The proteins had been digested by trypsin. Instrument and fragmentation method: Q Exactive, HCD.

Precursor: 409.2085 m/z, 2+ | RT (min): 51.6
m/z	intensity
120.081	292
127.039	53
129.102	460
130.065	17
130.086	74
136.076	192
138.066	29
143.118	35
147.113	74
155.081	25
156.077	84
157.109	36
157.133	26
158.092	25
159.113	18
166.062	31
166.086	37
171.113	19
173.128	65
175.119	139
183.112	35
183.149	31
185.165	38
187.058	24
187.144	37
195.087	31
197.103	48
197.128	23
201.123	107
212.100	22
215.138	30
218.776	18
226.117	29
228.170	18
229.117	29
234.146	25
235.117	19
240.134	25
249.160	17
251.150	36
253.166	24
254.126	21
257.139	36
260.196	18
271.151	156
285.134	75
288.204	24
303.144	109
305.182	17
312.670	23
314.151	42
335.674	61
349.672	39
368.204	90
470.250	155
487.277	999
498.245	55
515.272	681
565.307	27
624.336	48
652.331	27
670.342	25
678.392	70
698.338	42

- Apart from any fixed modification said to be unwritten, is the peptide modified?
  None.

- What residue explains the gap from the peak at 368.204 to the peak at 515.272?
  The spacing of 147.068 matches phenylalanine (F), whose residue mass is 147.068.

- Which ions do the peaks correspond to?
  y1+ +F 166.09
y2+ +H 303.14
b3+ +RGG 271.15
b4+ +P 368.20
b5+ +F 515.27
b6+ +H 652.33
y2-H2O+ 285.13
b2-NH3+ 197.10
b3-NH3+ 254.13
b5-NH3+ 498.25
a5+ 487.28
a6+ 624.34
imm(F) 120.08

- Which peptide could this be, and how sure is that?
  RGGPFHF (prob. 85%); or anything else (prob. 15%)

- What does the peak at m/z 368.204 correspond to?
  m/z: 368.204 | Ion: b4+ | Description: the first 4 residues (RGGP), charge 1+